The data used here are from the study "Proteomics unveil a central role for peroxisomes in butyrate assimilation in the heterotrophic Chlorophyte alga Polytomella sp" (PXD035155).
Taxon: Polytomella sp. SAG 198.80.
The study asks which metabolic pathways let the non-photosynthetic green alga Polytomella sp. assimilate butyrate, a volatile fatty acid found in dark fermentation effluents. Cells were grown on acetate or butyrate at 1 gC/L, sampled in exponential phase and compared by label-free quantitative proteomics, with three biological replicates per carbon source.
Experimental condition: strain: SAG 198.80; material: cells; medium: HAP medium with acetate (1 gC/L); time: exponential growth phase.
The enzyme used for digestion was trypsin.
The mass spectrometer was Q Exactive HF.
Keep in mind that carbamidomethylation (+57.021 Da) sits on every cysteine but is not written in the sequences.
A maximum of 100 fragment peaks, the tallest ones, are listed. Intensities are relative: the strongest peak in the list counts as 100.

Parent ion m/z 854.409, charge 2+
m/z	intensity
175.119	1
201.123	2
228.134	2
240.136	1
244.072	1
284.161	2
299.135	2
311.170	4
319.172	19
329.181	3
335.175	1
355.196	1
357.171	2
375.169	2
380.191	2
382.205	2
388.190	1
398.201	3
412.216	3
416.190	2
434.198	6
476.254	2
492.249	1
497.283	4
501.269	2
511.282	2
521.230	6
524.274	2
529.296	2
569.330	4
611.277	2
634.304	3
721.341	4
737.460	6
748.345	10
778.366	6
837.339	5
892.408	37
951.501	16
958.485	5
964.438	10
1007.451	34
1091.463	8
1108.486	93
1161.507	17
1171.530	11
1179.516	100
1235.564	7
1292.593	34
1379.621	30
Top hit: GAVTSLATDNGSLSN[+0.9840]GSR
Confidence: very strong, 99%
Other candidates: none
Modified residues: deamidation on N15; Monoisotopic mass: 1706.8071 Da; Explained intensity: 80%; Bonds covered: 14 of 17; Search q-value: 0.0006
Assigned peaks:
- y12, 1179.516
- y11, 1108.486
- y9, 892.408
- y10, 1007.451
- y13, 1292.593
- y14, 1379.621
- y3, 319.172
- y12-H2O, 1161.507
- y11-NH3, 1091.463
- y4, 434.198
- y5, 521.230
- y8, 778.366
- y7, 721.341
- b4-H2O, 311.170
- b4, 329.181
- y6, 634.304
- b5-H2O, 398.201
- y4-H2O, 416.190
- b6, 529.296
- internal VT, 201.123
- b3, 228.134
- b6-H2O, 511.282
- y1, 175.119